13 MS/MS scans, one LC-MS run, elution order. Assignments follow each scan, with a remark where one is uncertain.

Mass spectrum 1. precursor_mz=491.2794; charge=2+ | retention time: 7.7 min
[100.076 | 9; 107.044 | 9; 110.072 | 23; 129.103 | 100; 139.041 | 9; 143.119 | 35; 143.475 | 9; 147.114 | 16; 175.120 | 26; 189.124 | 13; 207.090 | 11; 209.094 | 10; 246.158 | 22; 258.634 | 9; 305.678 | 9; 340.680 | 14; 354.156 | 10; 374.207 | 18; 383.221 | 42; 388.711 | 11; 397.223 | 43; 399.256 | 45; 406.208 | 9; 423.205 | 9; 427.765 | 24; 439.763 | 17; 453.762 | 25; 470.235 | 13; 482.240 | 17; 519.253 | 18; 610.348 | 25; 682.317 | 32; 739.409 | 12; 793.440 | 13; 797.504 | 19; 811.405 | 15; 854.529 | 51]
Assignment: unknown

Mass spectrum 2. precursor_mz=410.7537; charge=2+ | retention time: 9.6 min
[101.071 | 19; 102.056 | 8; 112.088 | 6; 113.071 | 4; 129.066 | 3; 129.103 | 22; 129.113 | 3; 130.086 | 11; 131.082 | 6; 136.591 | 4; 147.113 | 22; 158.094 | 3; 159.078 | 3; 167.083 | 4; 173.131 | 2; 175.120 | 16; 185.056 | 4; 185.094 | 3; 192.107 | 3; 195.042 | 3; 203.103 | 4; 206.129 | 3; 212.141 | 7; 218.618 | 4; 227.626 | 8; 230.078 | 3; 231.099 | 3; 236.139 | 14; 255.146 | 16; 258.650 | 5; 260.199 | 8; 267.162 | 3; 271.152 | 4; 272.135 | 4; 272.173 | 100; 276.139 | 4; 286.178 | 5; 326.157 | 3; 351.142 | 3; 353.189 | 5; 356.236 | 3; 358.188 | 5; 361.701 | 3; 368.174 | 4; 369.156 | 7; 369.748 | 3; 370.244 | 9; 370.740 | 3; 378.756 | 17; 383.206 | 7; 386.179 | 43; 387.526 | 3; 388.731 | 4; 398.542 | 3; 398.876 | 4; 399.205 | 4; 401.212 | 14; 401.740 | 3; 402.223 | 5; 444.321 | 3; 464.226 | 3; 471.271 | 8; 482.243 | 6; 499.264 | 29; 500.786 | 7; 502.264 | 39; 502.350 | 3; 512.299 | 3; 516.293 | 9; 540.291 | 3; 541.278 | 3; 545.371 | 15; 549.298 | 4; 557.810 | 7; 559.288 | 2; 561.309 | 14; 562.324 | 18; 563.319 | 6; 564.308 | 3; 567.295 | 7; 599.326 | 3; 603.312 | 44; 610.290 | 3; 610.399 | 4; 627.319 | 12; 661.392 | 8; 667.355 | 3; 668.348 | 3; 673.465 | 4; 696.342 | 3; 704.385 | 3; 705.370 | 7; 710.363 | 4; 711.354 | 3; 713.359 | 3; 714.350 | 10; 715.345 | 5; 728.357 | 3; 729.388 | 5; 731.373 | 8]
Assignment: M(+15.99)KTALLK
Certainty: 70%
Runners-up: nothing close
Fragment matches: y1-H2O (129.103), y1-NH3 (130.086), y1 (147.113), b2-CH4SO (212.141), y2 (260.199), b2 (276.139), p-CH4SO 2+ (378.756), y4 (444.321), y5 (545.371), b5 (561.309), b6-CH4SO (610.399), y6 (673.465)
Likely also present: DNRIQTTEPR (3+, m/z 410.55): y1 (175.120), b2 (230.078), y2 (272.173), b3 (386.179), b4 (499.264), y4 (502.264), y5 (603.312), y6 (731.373)

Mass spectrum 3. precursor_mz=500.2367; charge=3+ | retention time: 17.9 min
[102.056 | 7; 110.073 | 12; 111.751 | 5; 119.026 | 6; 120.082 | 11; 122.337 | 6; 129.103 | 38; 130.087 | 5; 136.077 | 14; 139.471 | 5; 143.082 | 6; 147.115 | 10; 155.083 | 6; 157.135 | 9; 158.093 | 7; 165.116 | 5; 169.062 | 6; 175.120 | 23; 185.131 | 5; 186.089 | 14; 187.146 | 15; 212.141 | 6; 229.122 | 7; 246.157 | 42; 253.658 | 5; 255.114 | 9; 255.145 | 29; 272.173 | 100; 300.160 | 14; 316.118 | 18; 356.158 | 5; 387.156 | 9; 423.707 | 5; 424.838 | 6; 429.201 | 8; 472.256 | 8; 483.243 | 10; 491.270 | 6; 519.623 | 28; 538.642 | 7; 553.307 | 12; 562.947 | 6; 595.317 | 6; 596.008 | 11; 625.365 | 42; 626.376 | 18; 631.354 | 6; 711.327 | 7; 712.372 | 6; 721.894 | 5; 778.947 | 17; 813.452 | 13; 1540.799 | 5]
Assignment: unidentified

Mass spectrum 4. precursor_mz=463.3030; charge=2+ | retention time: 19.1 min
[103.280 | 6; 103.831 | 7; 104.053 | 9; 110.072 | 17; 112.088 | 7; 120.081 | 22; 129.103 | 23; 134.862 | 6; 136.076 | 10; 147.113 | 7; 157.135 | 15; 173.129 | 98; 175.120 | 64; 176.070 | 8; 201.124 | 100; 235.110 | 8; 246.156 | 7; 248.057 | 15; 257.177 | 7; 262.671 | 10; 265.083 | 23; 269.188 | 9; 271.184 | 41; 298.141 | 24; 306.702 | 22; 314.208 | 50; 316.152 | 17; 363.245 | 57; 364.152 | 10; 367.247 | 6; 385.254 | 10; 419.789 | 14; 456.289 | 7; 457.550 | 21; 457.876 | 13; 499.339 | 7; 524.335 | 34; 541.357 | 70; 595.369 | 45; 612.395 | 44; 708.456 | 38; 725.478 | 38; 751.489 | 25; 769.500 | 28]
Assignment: unassigned

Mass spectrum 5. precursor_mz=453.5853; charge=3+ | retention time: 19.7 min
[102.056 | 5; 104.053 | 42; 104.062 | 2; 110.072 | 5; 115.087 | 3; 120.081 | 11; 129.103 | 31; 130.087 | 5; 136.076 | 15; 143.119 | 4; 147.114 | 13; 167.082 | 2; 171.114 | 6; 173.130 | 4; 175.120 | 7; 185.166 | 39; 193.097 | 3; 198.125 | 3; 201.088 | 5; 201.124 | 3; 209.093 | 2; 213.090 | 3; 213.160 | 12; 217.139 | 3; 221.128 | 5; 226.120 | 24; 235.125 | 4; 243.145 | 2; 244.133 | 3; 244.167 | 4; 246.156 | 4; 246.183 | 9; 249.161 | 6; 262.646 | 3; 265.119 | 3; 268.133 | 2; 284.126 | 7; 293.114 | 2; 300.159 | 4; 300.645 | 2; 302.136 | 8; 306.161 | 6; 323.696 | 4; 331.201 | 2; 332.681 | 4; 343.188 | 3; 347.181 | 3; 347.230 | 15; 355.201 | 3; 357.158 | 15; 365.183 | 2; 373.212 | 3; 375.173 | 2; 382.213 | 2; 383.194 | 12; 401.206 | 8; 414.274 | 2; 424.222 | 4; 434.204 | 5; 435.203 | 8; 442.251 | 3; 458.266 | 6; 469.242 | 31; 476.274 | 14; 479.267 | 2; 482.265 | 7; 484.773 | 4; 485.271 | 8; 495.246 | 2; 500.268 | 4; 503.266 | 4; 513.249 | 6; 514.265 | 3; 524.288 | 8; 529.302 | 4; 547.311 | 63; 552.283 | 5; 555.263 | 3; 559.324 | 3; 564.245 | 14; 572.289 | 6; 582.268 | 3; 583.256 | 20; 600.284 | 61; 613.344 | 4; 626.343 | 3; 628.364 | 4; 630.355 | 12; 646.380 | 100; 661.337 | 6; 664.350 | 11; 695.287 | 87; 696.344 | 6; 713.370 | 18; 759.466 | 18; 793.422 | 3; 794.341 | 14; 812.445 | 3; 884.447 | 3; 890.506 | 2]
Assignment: GK(+42.01)PQM(+15.99)IVAETVK
Certainty: 85%
Runners-up: (+42.01)-GKPQM(+15.99)IVAETVK - 10%; GK(+42.01)P(+15.99)QMIVAETVK - 5%
Positional isomers that this scan does not fully resolve.
Fragment matches for the leading candidate: Imm-E (102.056), Imm-M (104.053), y1-H2O (129.103), y1-NH3 (130.087), Imm-K(ac) (143.119), y1 (147.114), internal-VA (171.114), internal-TV-CO (173.130), internal-IV-CO (185.166), internal-PQ-CO (198.125), internal-AE (201.088), internal-TV (201.124), internal-IV (213.160), internal-PQ (226.120), y2 (246.183), internal-AET-H2O (284.126), internal-VAE (300.159), b5 2+ (300.645), internal-AET (302.136), y6 2+ (323.696), y3 (347.230), internal-VAET (401.206), y4-H2O (458.266), y4 (476.274), y5-H2O (529.302), y5 (547.311), a5 (572.289), b5-H2O (582.268), b5-NH3 (583.256), b5 (600.284), y6-H2O (628.364), y6 (646.380), b6-NH3 (696.344), b6 (713.370), y7 (759.466), b7 (812.445)

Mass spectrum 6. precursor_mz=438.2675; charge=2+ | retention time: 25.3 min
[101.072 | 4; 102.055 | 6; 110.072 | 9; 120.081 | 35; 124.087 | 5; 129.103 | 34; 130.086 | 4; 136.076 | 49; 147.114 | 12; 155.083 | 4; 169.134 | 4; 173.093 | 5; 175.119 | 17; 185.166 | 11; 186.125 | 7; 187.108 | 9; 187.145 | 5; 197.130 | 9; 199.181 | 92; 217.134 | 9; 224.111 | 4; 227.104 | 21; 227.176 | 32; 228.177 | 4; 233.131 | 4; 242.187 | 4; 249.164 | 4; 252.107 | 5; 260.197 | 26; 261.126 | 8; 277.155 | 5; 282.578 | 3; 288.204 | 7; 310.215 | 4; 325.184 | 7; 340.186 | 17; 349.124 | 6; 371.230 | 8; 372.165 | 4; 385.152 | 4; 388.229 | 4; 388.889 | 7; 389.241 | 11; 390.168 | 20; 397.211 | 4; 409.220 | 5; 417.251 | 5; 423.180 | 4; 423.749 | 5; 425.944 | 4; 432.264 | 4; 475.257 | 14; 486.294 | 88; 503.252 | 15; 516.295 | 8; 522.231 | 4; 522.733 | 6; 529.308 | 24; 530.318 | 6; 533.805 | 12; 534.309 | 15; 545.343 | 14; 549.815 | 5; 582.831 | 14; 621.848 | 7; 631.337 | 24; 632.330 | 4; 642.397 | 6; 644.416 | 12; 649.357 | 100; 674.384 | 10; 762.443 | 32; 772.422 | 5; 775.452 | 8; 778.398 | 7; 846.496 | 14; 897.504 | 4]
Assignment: LLYPEIK
Certainty: 95%
Runners-up: nothing close
Fragment matches: Imm-E (102.055), y1-H2O (129.103), y1-NH3 (130.086), Imm-Y (136.076), y1 (147.114), a2 (199.181), internal-PE (227.104), b2 (227.176), b2 13C (228.177), internal-YP-CO (233.131), y2-H2O (242.187), y2 (260.197), internal-YP (261.126), internal-LY (277.155), y5 2+ (325.184), internal-PEI (340.186), y3-H2O (371.230), y3 (389.241), internal-YPE (390.168), y4 (486.294), internal-LYPE (503.252), y5-NH3 (632.330), y5 (649.357), y6 (762.443)

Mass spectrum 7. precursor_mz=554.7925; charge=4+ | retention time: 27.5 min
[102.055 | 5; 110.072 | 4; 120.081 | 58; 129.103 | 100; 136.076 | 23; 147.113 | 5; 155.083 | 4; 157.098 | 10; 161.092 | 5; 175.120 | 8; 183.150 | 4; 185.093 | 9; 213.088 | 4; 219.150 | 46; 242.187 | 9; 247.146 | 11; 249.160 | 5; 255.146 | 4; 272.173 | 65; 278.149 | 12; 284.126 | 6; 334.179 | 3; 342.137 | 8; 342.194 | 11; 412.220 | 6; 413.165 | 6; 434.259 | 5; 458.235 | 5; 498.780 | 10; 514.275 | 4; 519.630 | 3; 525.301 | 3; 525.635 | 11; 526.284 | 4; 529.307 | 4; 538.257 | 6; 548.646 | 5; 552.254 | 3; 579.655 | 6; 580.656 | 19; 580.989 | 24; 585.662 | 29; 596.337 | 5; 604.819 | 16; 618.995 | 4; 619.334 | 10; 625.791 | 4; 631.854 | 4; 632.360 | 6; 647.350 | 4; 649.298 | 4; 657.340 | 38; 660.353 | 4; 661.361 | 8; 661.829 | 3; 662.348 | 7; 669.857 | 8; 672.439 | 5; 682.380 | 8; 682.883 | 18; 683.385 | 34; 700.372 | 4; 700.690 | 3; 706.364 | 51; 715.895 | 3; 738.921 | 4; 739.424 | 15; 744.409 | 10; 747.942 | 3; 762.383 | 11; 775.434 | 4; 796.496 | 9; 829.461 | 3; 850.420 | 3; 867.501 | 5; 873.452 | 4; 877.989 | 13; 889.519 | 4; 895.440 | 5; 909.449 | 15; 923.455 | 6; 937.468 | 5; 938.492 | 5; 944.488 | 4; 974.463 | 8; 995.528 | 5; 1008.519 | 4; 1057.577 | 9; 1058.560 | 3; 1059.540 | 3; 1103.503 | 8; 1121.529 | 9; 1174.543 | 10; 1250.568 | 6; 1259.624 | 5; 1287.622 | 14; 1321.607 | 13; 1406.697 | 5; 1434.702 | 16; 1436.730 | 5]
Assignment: no reliable match

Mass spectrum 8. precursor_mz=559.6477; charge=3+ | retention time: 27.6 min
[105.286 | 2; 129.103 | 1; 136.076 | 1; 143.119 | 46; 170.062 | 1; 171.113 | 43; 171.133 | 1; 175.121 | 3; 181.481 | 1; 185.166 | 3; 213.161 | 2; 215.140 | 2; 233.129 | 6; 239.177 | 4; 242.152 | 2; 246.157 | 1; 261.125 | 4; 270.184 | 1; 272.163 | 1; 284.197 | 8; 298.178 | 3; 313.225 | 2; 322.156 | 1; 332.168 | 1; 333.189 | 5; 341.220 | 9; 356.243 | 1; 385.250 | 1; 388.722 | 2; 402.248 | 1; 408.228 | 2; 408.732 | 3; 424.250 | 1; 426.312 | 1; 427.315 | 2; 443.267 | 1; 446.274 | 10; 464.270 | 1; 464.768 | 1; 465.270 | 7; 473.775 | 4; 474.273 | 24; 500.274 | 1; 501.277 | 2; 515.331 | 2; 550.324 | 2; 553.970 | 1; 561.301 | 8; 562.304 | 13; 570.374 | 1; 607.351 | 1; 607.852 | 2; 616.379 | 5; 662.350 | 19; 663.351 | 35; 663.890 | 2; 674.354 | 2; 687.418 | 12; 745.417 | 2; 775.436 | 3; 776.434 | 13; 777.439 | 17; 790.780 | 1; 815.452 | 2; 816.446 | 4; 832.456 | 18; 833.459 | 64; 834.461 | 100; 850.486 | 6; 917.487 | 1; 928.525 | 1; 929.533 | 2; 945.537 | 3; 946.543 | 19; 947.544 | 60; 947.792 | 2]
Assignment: IAVGASMTIGEYVLPR
Certainty: 55%
Runners-up: nothing close
Fragment matches: Imm-Y (136.076), y1 (175.121), internal-TIG (272.163), b3 (284.197), a4 (313.225), b4 (341.220), y6 2+ (388.722), y7-H2O 2+ (408.228), y8-H2O 2+ (464.768), y8 2+ (473.775), p-NH3 3+ (553.970), y6 (776.434), y7-H2O (815.452), y7 (833.459), y8-H2O (928.525), y8 (946.543)
Likely also present: AVIGLTDISAR (2+, m/z 558.33): b2 (171.113), y2 (246.157), y3 (333.189), y4 (446.274), y5 (561.301), y6 (662.350), y7 (775.436), y8 (832.456), y9 (945.537)

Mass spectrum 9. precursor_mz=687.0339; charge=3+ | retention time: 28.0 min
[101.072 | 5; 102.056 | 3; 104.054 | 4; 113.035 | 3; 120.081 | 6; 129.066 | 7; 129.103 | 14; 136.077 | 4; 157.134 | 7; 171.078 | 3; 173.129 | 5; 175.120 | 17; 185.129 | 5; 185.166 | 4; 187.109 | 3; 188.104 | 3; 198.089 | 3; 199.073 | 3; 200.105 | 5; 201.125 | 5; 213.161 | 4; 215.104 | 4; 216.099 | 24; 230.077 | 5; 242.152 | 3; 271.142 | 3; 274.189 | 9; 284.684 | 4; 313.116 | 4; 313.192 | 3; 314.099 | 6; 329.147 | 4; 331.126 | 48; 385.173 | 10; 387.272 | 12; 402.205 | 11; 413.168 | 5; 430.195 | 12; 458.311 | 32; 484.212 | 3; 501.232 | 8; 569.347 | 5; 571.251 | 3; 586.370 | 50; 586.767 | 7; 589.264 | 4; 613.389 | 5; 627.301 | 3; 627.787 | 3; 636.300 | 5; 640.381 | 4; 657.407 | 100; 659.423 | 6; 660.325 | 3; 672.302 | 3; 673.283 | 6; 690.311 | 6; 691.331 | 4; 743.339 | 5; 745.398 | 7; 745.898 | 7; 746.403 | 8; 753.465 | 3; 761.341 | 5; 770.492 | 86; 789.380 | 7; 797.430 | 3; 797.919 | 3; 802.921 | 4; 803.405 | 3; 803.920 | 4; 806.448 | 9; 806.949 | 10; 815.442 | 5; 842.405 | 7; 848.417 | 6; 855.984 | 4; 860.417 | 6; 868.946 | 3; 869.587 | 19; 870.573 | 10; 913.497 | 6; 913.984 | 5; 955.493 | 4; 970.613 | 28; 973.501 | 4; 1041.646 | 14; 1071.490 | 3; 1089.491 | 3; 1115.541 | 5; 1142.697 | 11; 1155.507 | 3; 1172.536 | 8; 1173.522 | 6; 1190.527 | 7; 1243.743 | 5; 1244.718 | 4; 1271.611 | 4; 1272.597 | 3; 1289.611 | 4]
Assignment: no reliable match

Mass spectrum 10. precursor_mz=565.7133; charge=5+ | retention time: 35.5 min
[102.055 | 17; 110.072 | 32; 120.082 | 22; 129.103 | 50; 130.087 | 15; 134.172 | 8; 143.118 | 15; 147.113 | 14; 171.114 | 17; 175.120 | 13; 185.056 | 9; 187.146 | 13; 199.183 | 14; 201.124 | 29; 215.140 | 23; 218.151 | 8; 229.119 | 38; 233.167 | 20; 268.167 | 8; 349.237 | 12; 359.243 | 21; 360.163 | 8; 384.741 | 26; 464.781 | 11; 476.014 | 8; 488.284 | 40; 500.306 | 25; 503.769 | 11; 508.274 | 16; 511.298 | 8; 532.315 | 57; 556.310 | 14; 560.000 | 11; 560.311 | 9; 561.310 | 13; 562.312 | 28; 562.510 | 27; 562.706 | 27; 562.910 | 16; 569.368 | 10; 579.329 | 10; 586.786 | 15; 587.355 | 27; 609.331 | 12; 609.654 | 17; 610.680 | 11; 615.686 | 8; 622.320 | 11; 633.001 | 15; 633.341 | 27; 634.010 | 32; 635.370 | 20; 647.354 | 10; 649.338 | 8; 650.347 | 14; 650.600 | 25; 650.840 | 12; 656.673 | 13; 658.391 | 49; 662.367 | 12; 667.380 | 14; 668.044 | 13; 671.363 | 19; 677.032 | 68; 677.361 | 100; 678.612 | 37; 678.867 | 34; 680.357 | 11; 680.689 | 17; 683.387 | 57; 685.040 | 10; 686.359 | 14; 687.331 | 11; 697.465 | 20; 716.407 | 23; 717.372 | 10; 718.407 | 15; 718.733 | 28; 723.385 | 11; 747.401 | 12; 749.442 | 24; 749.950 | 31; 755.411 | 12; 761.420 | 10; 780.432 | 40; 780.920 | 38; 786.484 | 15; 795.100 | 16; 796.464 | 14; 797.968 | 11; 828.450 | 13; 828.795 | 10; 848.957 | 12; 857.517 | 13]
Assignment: ILRENGIEAYK(+42.01)VMHEAAAKAVELAR
Certainty: 98%
Runners-up: nothing close
Fragment matches: Imm-E (102.055), Imm-H (110.072), Imm-K(ac) (143.118), y1 (175.120), a2 (199.183), y3 (359.243), y7-H2O 2+ (384.741), y9 2+ (464.781), y4 (488.284), y10 2+ (500.306), y11-NH3 2+ (556.310), p-NH3 5+ (562.312), p-NH3 5+ 13C (562.510), p-NH3 5+ 13C2 (562.706), p-NH3 5+ 13C3 (562.910), y5 (587.355), b5-NH3 (609.331), b16 3+ (633.001), y12 2+ (633.341), y17 3+ (634.010), b17 3+ (656.673), y6 (658.391), y18 3+ (677.032), y18 3+ 13C (677.361), b18 3+ (680.357), b18 3+ 13C (680.689), b6 (683.387), y7 (786.484), b7 (796.464), b14 2+ (848.957), y8 (857.517)

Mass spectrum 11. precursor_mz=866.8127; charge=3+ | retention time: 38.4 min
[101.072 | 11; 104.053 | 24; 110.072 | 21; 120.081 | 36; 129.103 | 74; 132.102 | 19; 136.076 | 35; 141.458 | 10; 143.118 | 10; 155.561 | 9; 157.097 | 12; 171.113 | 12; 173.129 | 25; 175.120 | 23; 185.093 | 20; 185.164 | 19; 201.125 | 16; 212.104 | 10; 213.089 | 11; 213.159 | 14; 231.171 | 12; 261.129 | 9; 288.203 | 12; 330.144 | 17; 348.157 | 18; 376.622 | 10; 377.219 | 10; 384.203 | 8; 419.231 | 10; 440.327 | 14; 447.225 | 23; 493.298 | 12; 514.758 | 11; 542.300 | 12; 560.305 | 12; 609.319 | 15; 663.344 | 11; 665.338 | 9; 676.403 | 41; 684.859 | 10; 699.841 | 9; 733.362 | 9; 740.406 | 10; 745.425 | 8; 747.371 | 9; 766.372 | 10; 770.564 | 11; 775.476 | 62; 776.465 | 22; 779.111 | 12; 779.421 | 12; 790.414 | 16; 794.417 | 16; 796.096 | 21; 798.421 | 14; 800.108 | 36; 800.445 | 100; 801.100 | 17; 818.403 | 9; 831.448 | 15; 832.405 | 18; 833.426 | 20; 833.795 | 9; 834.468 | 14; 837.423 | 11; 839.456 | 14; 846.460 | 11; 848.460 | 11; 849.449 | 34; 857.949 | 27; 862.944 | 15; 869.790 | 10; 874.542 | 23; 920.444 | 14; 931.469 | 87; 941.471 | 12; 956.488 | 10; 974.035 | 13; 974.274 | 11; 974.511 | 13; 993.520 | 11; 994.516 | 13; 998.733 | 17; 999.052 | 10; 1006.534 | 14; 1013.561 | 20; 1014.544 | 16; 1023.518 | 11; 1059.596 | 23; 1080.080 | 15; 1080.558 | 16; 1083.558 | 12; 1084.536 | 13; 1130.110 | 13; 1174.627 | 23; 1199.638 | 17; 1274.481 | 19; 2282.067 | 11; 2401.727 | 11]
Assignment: YGFEVHVVPPVTVDGQVVSSTLIR
Certainty: 90%
Runners-up: nothing close
Fragment matches: Imm-Q (101.072), Imm-H (110.072), Imm-F (120.081), Imm-Y (136.076), y1 (175.120), y2 (288.203), b9 2+ (514.758), b12 2+ (663.344), y6 (676.403), y7 (775.476), b7 (832.405), y16 2+ (834.468), b16 2+ (862.944), y8 (874.542), b8 (931.469), y10 (1059.596), y11 (1174.627)

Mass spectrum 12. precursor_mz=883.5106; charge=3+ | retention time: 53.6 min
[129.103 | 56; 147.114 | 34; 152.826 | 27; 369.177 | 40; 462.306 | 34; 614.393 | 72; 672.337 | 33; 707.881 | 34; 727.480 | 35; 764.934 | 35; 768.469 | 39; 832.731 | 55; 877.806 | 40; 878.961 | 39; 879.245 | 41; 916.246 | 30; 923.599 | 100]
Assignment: MGIEVDVDRLSQLLGVPVIPTVAVK
Certainty: 60%
Runners-up: nothing close
Fragment matches: y1-H2O (129.103), y1 (147.114), y9 2+ (462.306), y6 (614.393), b12 2+ (672.337), y7 (727.480), y9 (923.599)

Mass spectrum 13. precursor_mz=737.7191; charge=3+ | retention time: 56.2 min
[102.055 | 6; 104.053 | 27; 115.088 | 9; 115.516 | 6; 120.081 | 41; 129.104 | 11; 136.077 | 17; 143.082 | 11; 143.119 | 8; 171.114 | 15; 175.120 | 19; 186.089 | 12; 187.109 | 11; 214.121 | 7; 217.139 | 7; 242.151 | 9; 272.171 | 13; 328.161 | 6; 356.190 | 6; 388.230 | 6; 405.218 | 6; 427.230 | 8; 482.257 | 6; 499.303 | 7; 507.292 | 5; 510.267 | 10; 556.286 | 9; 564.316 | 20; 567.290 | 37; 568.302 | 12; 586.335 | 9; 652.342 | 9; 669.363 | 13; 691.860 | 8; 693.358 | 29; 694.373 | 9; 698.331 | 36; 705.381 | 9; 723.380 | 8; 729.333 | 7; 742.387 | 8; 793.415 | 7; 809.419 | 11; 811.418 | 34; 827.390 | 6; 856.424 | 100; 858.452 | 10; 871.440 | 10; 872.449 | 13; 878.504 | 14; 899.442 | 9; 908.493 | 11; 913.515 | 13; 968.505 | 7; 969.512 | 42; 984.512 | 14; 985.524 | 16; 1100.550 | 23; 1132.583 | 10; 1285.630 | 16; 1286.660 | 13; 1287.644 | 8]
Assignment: QIFPNLTVMENLLMGAYTR
Certainty: 90%
Runners-up: nothing close
Fragment matches: Imm-E (102.055), Imm-M (104.053), Imm-F (120.081), Imm-Y (136.077), y1 (175.120), b2 (242.151), y4 (510.267), y5 (567.290), y6 (698.331), y7 (811.418), b8 (913.515), b11 (1287.644)

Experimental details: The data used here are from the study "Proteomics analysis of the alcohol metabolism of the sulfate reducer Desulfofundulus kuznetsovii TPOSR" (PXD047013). The origin of the sample is Desulfofundulus sp. TPOSR. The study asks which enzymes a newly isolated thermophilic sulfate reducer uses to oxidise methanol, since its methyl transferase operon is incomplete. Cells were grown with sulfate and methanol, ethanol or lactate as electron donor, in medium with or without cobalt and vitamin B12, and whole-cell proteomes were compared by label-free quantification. The sample: strain: TPOSR (DSM 110707); genome: GCF_011393055.1; material: cells; treatment: lactate (20 mM) as electron donor; time: mid-exponential phase. Protein digestion was performed with trypsin. Setup: Orbitrap Exploris 480, HCD.